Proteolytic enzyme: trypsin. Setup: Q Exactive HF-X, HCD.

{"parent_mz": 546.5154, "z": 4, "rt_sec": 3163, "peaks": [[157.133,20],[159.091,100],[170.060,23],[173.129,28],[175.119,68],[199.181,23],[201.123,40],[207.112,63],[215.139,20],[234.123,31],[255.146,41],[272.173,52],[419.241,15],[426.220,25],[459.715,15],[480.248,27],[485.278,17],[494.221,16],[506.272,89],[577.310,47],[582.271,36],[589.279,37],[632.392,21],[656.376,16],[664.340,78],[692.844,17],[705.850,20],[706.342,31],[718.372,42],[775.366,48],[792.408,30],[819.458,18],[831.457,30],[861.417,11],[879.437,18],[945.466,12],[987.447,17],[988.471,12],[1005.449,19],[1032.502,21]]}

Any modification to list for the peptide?
Negative.

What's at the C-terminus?
That is arginine (R).

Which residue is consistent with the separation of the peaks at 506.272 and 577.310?
The match is alanine (A): gap 71.038, residue mass 71.037.

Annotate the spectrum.
175.119 [y1 +R] | 272.173 [y2 +P] | 419.241 [y3 +F] | 506.272 [y4 +S] | 577.310 [y5 +A] | 664.340 [y6 +S] | 792.408 [y7 +Q] | 879.437 [y8 +S] | 706.342 [b6] | 459.715 [b8++ +PD] | 1005.449 [b9 +S] | 255.146 [y2-NH3] | 775.366 [y7-NH3] | 861.417 [y8-H2O] | 987.447 [b9-H2O] | 494.221 [b9-H2O++] | 173.129 [int(IS-CO)] | 201.123 [int(IS)] | 159.091 [imm. W]

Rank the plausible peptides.
FAVHHNPDSWISQSASFPR
Estimated confidence: 99%

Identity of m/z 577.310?
Identity of m/z 577.310: y5 - the last 5 residues (ASFPR), charge 1+.